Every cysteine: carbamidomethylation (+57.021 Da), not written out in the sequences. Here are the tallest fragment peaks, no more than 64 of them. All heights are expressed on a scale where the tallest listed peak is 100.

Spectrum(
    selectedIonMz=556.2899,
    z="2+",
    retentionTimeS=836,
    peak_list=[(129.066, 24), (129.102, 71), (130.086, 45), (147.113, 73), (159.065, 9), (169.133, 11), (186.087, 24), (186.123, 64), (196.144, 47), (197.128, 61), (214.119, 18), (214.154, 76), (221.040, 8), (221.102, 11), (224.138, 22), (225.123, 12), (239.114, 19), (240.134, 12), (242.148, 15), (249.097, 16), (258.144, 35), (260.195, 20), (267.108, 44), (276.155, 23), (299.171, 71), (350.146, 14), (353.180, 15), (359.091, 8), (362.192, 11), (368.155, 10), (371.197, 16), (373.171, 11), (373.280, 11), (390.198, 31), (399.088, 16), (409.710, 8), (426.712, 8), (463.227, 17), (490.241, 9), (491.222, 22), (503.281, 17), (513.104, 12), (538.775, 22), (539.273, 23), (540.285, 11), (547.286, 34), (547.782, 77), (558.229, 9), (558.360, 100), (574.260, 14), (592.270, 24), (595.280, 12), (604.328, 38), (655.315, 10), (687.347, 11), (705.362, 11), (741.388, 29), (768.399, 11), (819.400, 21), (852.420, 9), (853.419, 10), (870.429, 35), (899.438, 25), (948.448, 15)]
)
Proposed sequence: QIEHTLNEK, secure
Precursor error: -1.5 ppm
Explained intensity: 56%
Cleavages seen: 7 of 8
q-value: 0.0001
Measured neutral mass: 1110.565 Da
Order not fixed by the main ion series: Q1-I2
Fragment assignments: 129.102 -> y(1)-H2O | 130.086 -> y(1)-NH3 | 147.113 -> y(1) | 214.154 -> a(2) | 221.102 -> internal HT-H2O | 224.138 -> b(2)-H2O | 225.123 -> b(2)-NH3 | 239.114 -> internal HT | 242.148 -> b(2) | 249.097 -> internal EH-H2O | 258.144 -> y(2)-H2O | 267.108 -> internal EH | 276.155 -> y(2) | 350.146 -> internal EHT-H2O | 353.180 -> b(3)-H2O | 362.192 -> y(6)-H2O(2+) | 368.155 -> internal EHT | 373.171 -> y(3)-NH3 | 390.198 -> y(3) | 409.710 -> b(7)-H2O(2+) | 426.712 -> y(7)-H2O(2+) | 490.241 -> b(4)-H2O | 491.222 -> b(4)-NH3 | 503.281 -> y(4) | 547.286 -> p-H2O(2+) | 547.782 -> p-NH3(2+) | 592.270 -> b(5)-NH3 | 604.328 -> y(5) | 741.388 -> y(6) | 819.400 -> b(7)-NH3 | 852.420 -> y(7)-H2O | 870.429 -> y(7) | 948.448 -> b(8)-NH3

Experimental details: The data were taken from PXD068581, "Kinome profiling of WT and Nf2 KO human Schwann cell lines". The sample derives from Homo sapiens. The peptides result from digestion with trypsin. Mass spectrometer: Q Exactive HF. Fragmentation method: HCD.